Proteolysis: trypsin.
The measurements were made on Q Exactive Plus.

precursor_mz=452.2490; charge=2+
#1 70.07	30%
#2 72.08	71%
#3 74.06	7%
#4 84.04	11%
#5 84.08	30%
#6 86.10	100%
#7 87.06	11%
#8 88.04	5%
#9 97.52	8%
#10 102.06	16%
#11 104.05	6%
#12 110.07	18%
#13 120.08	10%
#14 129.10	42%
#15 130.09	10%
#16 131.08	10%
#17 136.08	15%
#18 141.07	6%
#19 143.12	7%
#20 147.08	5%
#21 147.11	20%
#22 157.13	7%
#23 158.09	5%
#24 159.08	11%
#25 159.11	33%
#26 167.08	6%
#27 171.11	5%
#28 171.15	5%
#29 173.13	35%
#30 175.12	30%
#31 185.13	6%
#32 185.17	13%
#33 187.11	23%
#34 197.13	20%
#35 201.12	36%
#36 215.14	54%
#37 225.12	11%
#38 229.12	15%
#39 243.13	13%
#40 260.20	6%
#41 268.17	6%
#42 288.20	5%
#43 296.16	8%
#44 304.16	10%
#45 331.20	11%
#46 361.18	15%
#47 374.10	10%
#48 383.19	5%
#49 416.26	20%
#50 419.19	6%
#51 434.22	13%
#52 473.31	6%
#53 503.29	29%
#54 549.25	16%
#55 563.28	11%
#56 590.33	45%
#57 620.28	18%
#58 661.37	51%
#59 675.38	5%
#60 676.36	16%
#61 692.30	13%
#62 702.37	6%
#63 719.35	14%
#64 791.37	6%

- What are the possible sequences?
  1. ELASSGAIR | 0.99

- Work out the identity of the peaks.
  84.04 → E-H2O immonium
86.10 → L/I immonium
102.06 → a1
158.09 → y1-NH3
175.12 → y1
215.14 → a2
225.12 → b2-H2O
243.13 → b2
288.20 → y2
296.16 → b3-H2O
383.19 → b4-H2O
416.26 → y4
503.29 → y5
590.33 → y6
661.37 → y7